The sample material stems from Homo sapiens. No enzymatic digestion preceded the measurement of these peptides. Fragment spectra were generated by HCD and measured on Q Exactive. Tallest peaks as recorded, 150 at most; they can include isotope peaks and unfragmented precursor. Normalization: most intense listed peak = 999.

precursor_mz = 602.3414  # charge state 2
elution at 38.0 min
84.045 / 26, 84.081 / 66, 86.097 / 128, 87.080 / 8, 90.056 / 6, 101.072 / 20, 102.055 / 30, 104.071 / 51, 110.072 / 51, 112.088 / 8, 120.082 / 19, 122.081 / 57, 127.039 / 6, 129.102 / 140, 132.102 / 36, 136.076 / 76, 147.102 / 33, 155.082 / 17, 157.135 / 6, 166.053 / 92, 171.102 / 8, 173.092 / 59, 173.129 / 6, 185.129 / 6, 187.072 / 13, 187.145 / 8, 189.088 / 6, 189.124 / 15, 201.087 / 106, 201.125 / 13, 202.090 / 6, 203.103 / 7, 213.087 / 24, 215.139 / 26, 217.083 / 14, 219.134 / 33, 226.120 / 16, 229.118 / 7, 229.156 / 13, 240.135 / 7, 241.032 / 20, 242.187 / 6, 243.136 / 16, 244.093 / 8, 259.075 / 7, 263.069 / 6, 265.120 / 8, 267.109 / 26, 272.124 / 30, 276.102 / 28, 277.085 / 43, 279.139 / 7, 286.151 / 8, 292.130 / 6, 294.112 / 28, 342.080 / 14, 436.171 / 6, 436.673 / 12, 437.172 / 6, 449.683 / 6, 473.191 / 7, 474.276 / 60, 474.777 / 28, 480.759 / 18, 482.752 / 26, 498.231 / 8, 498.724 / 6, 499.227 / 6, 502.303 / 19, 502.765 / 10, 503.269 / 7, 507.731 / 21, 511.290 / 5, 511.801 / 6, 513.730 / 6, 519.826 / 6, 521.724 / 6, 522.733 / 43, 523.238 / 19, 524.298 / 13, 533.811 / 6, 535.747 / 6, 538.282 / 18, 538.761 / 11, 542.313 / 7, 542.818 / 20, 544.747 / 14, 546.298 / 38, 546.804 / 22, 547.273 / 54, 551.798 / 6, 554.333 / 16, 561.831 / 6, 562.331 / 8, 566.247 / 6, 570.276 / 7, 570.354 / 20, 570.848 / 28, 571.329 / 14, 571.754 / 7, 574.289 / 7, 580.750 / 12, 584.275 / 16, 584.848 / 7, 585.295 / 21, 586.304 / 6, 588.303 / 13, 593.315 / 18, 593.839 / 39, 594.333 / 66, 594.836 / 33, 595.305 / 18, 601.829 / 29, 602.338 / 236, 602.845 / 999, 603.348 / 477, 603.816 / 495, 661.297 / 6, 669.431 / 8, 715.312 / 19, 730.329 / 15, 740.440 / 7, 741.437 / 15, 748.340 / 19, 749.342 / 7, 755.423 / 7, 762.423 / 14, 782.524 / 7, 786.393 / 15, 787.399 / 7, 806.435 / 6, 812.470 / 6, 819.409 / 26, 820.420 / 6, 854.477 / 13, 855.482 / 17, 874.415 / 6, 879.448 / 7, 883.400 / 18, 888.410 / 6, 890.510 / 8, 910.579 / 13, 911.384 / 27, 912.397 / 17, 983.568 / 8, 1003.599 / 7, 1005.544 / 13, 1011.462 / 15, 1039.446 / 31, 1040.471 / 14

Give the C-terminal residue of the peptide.
Methionine (M).

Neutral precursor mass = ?
(m/z − 1.00728) × 2 = 1202.668 Da.

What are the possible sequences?
AELKKVLQQM[Oxidation] 0.99

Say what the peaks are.
84.045 -> imm(E-H2O), 84.081 -> imm(K-NH3), 86.097 -> imm(L/I), 101.072 -> imm(Q), 102.055 -> imm(E), 166.053 -> y1, 173.092 -> a2, 201.087 -> b2, 202.090 -> b2 13C, 276.102 -> y2-H2O, 277.085 -> y2-NH3, 294.112 -> y2, 502.303 -> y8++, 519.826 -> b9++, 570.354 -> b5, 669.431 -> b6, 762.423 -> y6, 782.524 -> b7, 890.510 -> y7, 910.579 -> b8, 1003.599 -> y8

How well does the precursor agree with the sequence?
Compared with the calculated m/z (602.3419), the error amounts to -0.9 ppm.

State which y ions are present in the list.
y1, y2, y6, y7 and y8.